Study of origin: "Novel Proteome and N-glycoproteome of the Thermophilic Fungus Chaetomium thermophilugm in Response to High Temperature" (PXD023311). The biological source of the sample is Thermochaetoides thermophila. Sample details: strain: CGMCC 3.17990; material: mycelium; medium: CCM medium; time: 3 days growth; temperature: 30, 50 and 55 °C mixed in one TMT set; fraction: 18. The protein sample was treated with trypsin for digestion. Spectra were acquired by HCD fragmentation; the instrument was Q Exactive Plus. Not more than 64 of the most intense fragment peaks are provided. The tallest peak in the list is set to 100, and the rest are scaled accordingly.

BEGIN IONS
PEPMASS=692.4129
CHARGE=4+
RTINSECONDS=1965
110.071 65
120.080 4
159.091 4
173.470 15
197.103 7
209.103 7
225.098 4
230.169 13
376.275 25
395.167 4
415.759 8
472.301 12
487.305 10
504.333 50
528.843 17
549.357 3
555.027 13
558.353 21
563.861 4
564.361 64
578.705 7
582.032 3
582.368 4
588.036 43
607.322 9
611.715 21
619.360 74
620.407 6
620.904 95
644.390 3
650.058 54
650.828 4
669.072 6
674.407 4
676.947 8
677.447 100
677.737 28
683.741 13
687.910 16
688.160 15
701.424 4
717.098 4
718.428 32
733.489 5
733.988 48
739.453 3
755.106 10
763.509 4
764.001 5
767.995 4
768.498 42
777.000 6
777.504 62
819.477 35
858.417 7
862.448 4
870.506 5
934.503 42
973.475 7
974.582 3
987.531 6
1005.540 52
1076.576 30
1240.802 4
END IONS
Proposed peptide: (tmt)-NK(tmt)ELLALLLSHAADTVDQK(tmt)
How sure: near certain
Also possible: n/a
Mods: a TMT 6/10/11-plex tag on the N-terminus, a TMT 6/10/11-plex tag on K2 and a TMT 6/10/11-plex tag on K19
Error: -1.3 ppm
Protein: Uncharacterized protein (CTHT_0015440, G0S1Z9)
Protein's organism: Chaetomium thermophilum
Peak identities: 110.071 -> imm H; 197.103 -> int. SH-CO; 209.103 -> int. HA; 225.098 -> int. SH; 230.169 -> whole tag; 376.275 -> y1; 395.167 -> int. HAAD; 415.759 -> b3^2; 472.301 -> b4^2; 487.305 -> y2-NH3; 504.333 -> y2; 528.843 -> b5^2; 564.361 -> b6^2; 588.036 -> b12^3; 607.322 -> y9^2; 611.715 -> b13^3; 619.360 -> y3; 620.904 -> b7^2; 650.058 -> b14^3; 677.447 -> b8^2; 683.741 -> b15^3; 687.910 -> p-H2O^4; 688.160 -> p-NH3^4; 718.428 -> y4; 733.988 -> b9^2; 755.106 -> b17^3; 768.498 -> b10-H2O^2; 777.504 -> b10^2; 819.477 -> y5; 934.503 -> y6; 974.582 -> b14^2; 987.531 -> y7-H2O; 1005.540 -> y7; 1076.576 -> y8; 1240.802 -> b7